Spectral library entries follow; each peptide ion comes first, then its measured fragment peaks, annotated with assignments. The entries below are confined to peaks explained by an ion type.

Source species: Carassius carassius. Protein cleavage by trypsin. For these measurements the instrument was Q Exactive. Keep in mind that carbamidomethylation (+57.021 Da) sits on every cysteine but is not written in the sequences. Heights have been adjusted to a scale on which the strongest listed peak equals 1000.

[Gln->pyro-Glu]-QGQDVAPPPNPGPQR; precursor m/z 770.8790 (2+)
297.119 ... 57 = b3
383.201 ... 11 = y7(2+)
384.150 ... 15 = a4
406.207 ... 15 = int PPPN
412.146 ... 248 = b4
431.729 ... 59 = y8(2+)
483.221 ... 95 = a5
511.214 ... 129 = b5
515.781 ... 12 = y10(2+)
554.306 ... 74 = y5
582.254 ... 15 = b6
765.397 ... 52 = y7
862.448 ... 51 = y8
942.478 ... 13 = y9-NH3
959.504 ... 1000 = y9
1030.538 ... 243 = y10
How sure: very strong, 99%

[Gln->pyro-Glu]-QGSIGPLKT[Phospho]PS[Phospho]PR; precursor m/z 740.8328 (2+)
175.119 ... 119 = y1
272.171 ... 805 = y2
339.241 ... 114 = int PLK
396.259 ... 71 = int GPLK
426.194 ... 104 = b5
438.246 ... 1000 = y4-H3PO4
479.248 ... 111 = y8-H3PO4(2+)
536.222 ... 273 = y4
564.307 ... 97 = y10-H3PO4(2+)
618.320 ... 89 = b7-H2O
619.263 ... 313 = y5-H3PO4
636.331 ... 151 = b7
747.353 ... 122 = y6-H3PO4
847.465 ... 548 = b9-H3PO4
945.432 ... 212 = b9
1112.497 ... 182 = y9
How sure: very strong, 99%

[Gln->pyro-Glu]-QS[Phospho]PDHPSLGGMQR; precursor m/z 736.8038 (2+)
175.118 ... 27 = y1
393.141 ... 23 = b4-H3PO4
491.239 ... 31 = y4
530.196 ... 194 = b5-H3PO4
548.262 ... 56 = y5
597.789 ... 76 = y11(2+)
600.180 ... 32 = a5
610.167 ... 22 = b5-H2O
628.175 ... 94 = b5
748.371 ... 80 = y7
845.429 ... 1000 = y8
982.489 ... 71 = y9
1072.449 ... 28 = b11-H3PO4
1472.588 ... 540 = precursor
How sure: very strong, 99%